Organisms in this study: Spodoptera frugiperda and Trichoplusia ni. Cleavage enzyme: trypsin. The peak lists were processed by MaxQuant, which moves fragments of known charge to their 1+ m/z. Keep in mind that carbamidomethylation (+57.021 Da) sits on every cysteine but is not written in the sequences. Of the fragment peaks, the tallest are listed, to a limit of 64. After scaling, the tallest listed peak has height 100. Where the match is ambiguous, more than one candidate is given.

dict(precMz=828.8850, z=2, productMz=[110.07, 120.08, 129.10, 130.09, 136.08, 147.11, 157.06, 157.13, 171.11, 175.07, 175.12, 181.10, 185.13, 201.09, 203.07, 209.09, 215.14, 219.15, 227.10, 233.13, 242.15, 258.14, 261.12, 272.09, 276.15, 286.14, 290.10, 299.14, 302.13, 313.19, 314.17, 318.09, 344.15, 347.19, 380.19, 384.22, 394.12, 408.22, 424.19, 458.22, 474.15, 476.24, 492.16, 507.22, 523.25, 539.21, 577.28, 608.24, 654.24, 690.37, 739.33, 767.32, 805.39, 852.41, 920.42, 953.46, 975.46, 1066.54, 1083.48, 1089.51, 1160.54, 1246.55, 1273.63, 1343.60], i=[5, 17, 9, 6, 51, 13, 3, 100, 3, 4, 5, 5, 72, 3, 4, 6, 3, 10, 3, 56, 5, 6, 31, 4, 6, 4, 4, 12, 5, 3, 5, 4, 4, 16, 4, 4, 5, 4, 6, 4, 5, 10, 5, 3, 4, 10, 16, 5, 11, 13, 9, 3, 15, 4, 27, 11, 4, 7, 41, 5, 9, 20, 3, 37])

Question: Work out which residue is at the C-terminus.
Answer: K (lysine).

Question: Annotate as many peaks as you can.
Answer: 129.10 y1-H2O+, 130.09 y1-NH3+, 136.08 Imm-Y, 147.11 y1+, 157.13 a2+, 185.13 b2+, 201.09 int EA, 209.09 int EP-H2O, 215.14 int LT, 227.10 int EP, 233.13 int PY-CO, 258.14 y2-H2O+, 261.12 int PY, 276.15 y2+, 302.13 int TEA, 314.17 b3+, 347.19 y3+, 394.12 int YDD, 424.19 int PYY, 458.22 y4-H2O+, 476.24 y4+, 539.21 int PYYD, 577.28 y5+, 654.24 int PYYDD, 690.37 y6+, 767.32 int PYYDDL, 805.39 y7+, 920.42 y8+, 1083.48 y9+, 1246.55 y10+, 1343.60 y11+

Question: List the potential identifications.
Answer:
  ALEPYYDDLTEAEK (0.99)

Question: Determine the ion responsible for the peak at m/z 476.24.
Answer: That peak, m/z 476.24, is y4+: the last 4 residues (EAEK), charge 1+.

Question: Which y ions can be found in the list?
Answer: y1, y2, y3, y4, y5, y6, y7, y8, y9, y10 and y11.

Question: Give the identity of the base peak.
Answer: At m/z 157.13: a2+, corresponding to the first 2 residues (AL), charge 1+, minus CO.